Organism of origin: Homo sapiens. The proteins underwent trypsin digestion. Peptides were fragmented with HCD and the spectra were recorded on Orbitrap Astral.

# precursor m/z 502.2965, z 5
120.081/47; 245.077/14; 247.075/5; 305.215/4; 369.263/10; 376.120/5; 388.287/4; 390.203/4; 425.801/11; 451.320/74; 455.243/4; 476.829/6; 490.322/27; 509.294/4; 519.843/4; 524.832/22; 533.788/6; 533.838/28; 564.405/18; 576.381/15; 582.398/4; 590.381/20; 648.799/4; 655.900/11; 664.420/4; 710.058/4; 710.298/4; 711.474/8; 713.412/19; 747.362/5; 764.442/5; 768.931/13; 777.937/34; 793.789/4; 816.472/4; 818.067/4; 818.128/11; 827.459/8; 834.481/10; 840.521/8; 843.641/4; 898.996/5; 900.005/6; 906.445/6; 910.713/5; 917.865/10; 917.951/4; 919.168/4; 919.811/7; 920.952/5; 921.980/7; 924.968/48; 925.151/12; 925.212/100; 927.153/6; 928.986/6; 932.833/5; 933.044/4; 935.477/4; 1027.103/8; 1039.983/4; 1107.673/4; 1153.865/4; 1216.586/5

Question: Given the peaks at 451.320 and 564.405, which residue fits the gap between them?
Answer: The gap comes to 113.085. The residue that fits is leucine or isoleucine (L/I), residue mass 113.084.

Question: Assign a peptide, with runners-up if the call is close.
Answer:
* (+304.21)-K(+304.21)IESLMDEIEFLK(+304.21), 0.99

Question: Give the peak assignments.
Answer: 120.08 imm F; 245.08 DE internal; 247.08 MD internal; 305.22 cleaved tag; 369.26 b1++; 390.20 IEF internal; 425.80 b2++; 451.32 y1; 490.32 b3++; 524.83 b4-H2O++; 533.84 b4++; 564.41 y2; 590.38 b5++; 655.90 b6++; 711.47 y3; 713.41 b7++; 768.93 b8-H2O++; 777.94 b8++; 834.48 b9++; 840.52 y4; 899.00 b10++

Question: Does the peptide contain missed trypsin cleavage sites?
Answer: 1 missed, following K1.

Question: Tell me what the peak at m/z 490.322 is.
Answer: The ion observed at m/z 490.322 is b3++. It represents the first 3 residues (KIE), charge 2+.